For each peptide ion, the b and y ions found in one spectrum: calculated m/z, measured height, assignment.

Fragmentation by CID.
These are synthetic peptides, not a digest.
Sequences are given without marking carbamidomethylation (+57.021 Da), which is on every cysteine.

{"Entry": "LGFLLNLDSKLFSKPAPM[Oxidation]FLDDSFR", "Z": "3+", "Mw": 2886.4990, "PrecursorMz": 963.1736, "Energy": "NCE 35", "peakList": [[318.181, 12, "b(3)"], [409.219, 26, "y(3)"], [431.265, 14, "b(4)"], [524.246, 26, "y(4)"], [544.349, 12, "b(5)"], [551.319, 2, "b(10)^2+"], [572.261, 37, "y(9)^2+"], [639.273, 7, "y(5)"], [656.306, 26, "y(11)^2+"], [658.392, 7, "b(6)"], [681.395, 2, "b(12)^2+"], [720.353, 9, "y(12)^2+"], [724.911, 5, "b(13)^2+"], [752.357, 9, "y(6)"], [763.869, 9, "y(13)^2+"], [771.476, 9, "b(7)"], [788.958, 14, "b(14)^2+"], [837.485, 28, "b(15)^2+"], [873.003, 28, "b(16)^2+"], [886.503, 16, "b(8)"], [893.945, 23, "y(15)^2+"], [899.426, 28, "y(7)"], [921.530, 12, "b(17)^2+"], [973.535, 5, "b(9)"], [1001.509, 35, "y(17)^2+"], [1046.461, 9, "y(8)"], [1059.022, 42, "y(18)^2+"], [1068.582, 5, "b(19)^2+"], [1101.630, 14, "b(10)"], [1115.564, 35, "y(19)^2+"], [1143.514, 42, "y(9)"], [1172.586, 81, "y(20)^2+"], [1182.637, 30, "b(21)^2+"], [1214.714, 28, "b(11)"], [1229.128, 53, "y(21)^2+"], [1240.151, 30, "b(22)^2+"], [1283.667, 2, "b(23)^2+"], [1285.670, 12, "y(22)^2+"], [1311.604, 100, "y(11)"], [1359.204, 5, "y(23)^2+"], [1361.783, 26, "b(12)"], [1387.715, 2, "y(24)^2+"], [1439.699, 2, "y(12)"], [1448.815, 19, "b(13)"], [1526.731, 2, "y(13)"], [1576.910, 23, "b(14)"]]}

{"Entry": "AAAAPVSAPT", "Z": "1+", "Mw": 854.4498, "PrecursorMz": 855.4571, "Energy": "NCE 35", "peakList": [[481.277, 5, "b(6)"], [568.309, 16, "b(7)"], [571.309, 15, "y(6)"], [639.346, 100, "b(8)"], [642.346, 4, "y(7)"], [736.399, 5, "b(9)"]]}

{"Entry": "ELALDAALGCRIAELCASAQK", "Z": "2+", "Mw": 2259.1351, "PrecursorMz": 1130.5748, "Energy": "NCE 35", "peakList": [[346.208, 1, "y(3)"], [433.241, 6, "y(4)"], [504.278, 7, "y(5)"], [542.282, 3, "b(5)"], [545.782, 2, "y(10)^2+"], [613.319, 1, "b(6)"], [623.832, 6, "y(11)^2+"], [642.342, 1, "b(12)^2+"], [664.308, 14, "y(6)"], [677.861, 1, "b(13)^2+"], [684.356, 5, "b(7)"], [703.848, 2, "y(12)^2+"], [742.382, 7, "b(14)^2+"], [777.392, 24, "y(7)"], [788.900, 4, "y(14)^2+"], [797.440, 2, "b(8)"], [798.924, 2, "b(15)^2+"], [824.419, 3, "y(15)^2+"], [854.462, 3, "b(9)"], [859.937, 100, "y(16)^2+"], [878.940, 2, "b(16)^2+"], [906.435, 13, "y(8)"], [914.458, 4, "b(17)^2+"], [917.451, 7, "y(17)^2+"], [957.974, 2, "b(18)^2+"], [973.993, 6, "y(18)^2+"], [977.472, 11, "y(9)"], [993.493, 3, "b(19)^2+"], [1009.512, 14, "y(19)^2+"], [1014.492, 1, "b(10)"], [1057.522, 8, "b(20)^2+"], [1066.054, 7, "y(20)^2+"], [1090.556, 10, "y(10)"], [1170.594, 8, "b(11)"], [1246.657, 5, "y(11)"], [1283.678, 12, "b(12)"], [1354.715, 19, "b(13)"], [1406.688, 6, "y(12)"], [1463.709, 27, "y(13)"], [1483.757, 29, "b(14)"], [1576.793, 11, "y(14)"], [1596.841, 30, "b(15)"], [1647.831, 6, "y(15)"], [1718.868, 4, "y(16)"], [1756.872, 8, "b(16)"], [1827.909, 10, "b(17)"], [1833.895, 4, "y(17)"], [1914.941, 6, "b(18)"], [1985.978, 12, "b(19)"]]}

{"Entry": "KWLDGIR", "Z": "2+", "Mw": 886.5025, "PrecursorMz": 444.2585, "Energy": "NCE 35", "peakList": [[175.119, 3, "y(1)"], [288.203, 1, "y(2)"], [315.182, 4, "b(2)"], [345.224, 31, "y(3)"], [380.211, 2, "y(6)^2+"], [428.266, 3, "b(3)"], [460.251, 11, "y(4)"], [543.293, 16, "b(4)"], [573.336, 45, "y(5)"], [713.398, 3, "b(6)"], [759.415, 100, "y(6)"]]}

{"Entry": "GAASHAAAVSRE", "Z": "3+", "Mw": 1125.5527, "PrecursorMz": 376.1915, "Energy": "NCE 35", "peakList": [[129.066, 5, "b(2)"], [245.635, 6, "y(4)^2+"], [281.153, 3, "y(5)^2+"], [283.638, 5, "b(7)^2+"], [304.162, 1, "y(2)"], [319.156, 7, "b(8)^2+"], [368.690, 4, "b(9)^2+"], [391.194, 13, "y(3)"], [420.720, 1, "y(8)^2+"], [424.194, 1, "b(5)"], [464.236, 7, "y(9)^2+"], [490.262, 11, "y(4)"], [495.231, 1, "b(6)"], [499.754, 100, "y(10)^2+"], [561.299, 5, "y(5)"], [566.268, 3, "b(7)"], [637.305, 5, "b(8)"]]}

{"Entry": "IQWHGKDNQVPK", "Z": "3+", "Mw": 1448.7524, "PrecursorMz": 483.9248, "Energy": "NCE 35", "peakList": [[242.150, 11, "b(2)"], [244.166, 8, "y(2)"], [428.229, 2, "b(3)"], [433.219, 2, "b(7)^2+"], [443.243, 7, "y(8)^2+"], [471.293, 1, "y(4)"], [511.773, 9, "y(9)^2+"], [554.270, 1, "b(9)^2+"], [565.288, 2, "b(4)"], [585.336, 3, "y(5)"], [603.804, 9, "b(10)^2+"], [604.812, 100, "y(10)^2+"], [652.331, 4, "b(11)^2+"], [668.841, 23, "y(11)^2+"], [700.362, 3, "y(6)"], [885.479, 4, "y(8)"]]}

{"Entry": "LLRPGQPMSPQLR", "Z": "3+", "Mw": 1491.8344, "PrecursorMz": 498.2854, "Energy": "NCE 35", "peakList": [[175.119, 1, "y(1)"], [227.175, 6, "b(2)"], [257.161, 6, "y(4)^2+"], [300.677, 5, "y(5)^2+"], [333.208, 38, "b(6)^2+"], [381.735, 15, "b(7)^2+"], [383.277, 7, "b(3)"], [414.723, 100, "y(7)^2+"], [416.262, 4, "y(3)"], [447.255, 31, "b(8)^2+"], [478.753, 12, "y(8)^2+"], [480.329, 14, "b(4)"], [490.771, 35, "b(9)^2+"], [513.314, 21, "y(4)"], [537.351, 2, "b(5)"], [539.297, 3, "b(10)^2+"], [555.790, 6, "y(10)^2+"], [600.346, 39, "y(5)"], [603.327, 1, "b(11)^2+"], [633.840, 27, "y(11)^2+"], [659.869, 3, "b(12)^2+"], [665.409, 47, "b(6)"], [690.382, 6, "y(12)^2+"], [731.387, 4, "y(6)"], [828.440, 16, "y(7)"], [893.503, 2, "b(8)"], [980.535, 1, "b(9)"]]}

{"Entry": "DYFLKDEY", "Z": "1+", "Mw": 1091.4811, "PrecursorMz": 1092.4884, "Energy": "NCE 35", "peakList": [[426.151, 32, "y(3)"], [539.250, 20, "b(4)"], [554.246, 25, "y(4)"], [667.330, 27, "y(5)"], [782.372, 45, "b(6)"], [814.398, 17, "y(6)"], [911.415, 100, "b(7)"], [977.461, 24, "y(7)"]]}

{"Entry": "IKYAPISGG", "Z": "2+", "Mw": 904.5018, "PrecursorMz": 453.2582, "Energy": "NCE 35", "peakList": [[133.061, 2, "y(2)"], [220.093, 11, "y(3)"], [242.186, 9, "b(2)"], [333.177, 2, "y(4)"], [387.231, 3, "b(7)^2+"], [405.250, 3, "b(3)"], [415.742, 14, "b(8)^2+"], [430.230, 100, "y(5)"], [476.287, 66, "b(4)"], [501.267, 4, "y(6)"], [573.340, 2, "b(5)"], [664.330, 17, "y(7)"], [686.424, 20, "b(6)"], [773.456, 9, "b(7)"], [792.425, 2, "y(8)"]]}

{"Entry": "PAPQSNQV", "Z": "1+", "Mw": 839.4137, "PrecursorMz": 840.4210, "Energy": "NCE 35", "peakList": [[394.208, 3, "b(4)"], [447.220, 2, "y(4)"], [481.241, 2, "b(5)"], [595.283, 4, "b(6)"], [672.331, 100, "y(6)"], [723.342, 5, "b(7)"], [743.368, 3, "y(7)"]]}

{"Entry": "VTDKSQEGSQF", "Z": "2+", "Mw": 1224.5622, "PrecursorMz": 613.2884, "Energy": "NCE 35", "peakList": [[201.123, 11, "b(2)"], [294.145, 18, "y(2)"], [316.150, 4, "b(3)"], [381.177, 7, "y(3)"], [423.204, 4, "b(8)^2+"], [438.198, 28, "y(4)"], [444.245, 16, "b(4)"], [466.720, 14, "b(9)^2+"], [513.230, 45, "y(9)^2+"], [531.277, 100, "b(5)"], [563.754, 20, "y(10)^2+"], [567.241, 36, "y(5)"], [659.336, 44, "b(6)"], [695.299, 7, "y(6)"], [782.332, 20, "y(7)"], [788.378, 80, "b(7)"], [845.400, 22, "b(8)"], [910.427, 9, "y(8)"], [932.432, 43, "b(9)"], [1025.453, 42, "y(9)"], [1060.491, 13, "b(10)"], [1126.501, 4, "y(10)"]]}

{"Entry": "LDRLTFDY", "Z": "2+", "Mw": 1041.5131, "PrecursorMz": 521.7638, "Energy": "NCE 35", "peakList": [[182.081, 100, "y(1)"], [229.118, 2, "b(2)"], [297.108, 15, "y(2)"], [373.713, 7, "b(6)^2+"], [385.219, 4, "b(3)"], [407.708, 2, "y(6)^2+"], [431.227, 66, "b(7)^2+"], [444.177, 7, "y(3)"], [465.222, 1, "y(7)^2+"], [498.303, 11, "b(4)"], [545.224, 2, "y(4)"], [599.351, 16, "b(5)"], [658.308, 2, "y(5)"], [746.420, 22, "b(6)"], [814.409, 3, "y(6)"], [861.446, 35, "b(7)"], [929.436, 1, "y(7)"]]}

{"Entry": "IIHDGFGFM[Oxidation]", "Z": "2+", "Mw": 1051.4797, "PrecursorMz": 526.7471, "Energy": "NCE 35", "peakList": [[166.053, 35, "y(1)"], [227.175, 4, "b(2)"], [313.122, 20, "y(2)"], [342.179, 5, "b(6)^2+"], [364.234, 14, "b(3)"], [370.143, 21, "y(3)"], [370.690, 4, "b(7)^2+"], [413.663, 6, "y(7)^2+"], [444.224, 5, "b(8)^2+"], [470.205, 15, "y(8)^2+"], [479.261, 10, "b(4)"], [517.212, 30, "y(4)"], [536.283, 6, "b(5)"], [574.233, 6, "y(5)"], [683.351, 42, "b(6)"], [689.260, 10, "y(6)"], [740.373, 24, "b(7)"], [826.319, 17, "y(7)"], [887.441, 100, "b(8)"], [939.403, 5, "y(8)"]]}

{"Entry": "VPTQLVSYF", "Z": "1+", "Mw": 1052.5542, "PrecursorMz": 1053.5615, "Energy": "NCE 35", "peakList": [[329.150, 1, "y(2)"], [416.182, 3, "y(3)"], [426.235, 11, "b(4)"], [539.319, 49, "b(5)"], [638.387, 53, "b(6)"], [725.419, 16, "b(7)"], [756.393, 34, "y(6)"], [888.483, 100, "b(8)"], [954.493, 7, "y(8)"]]}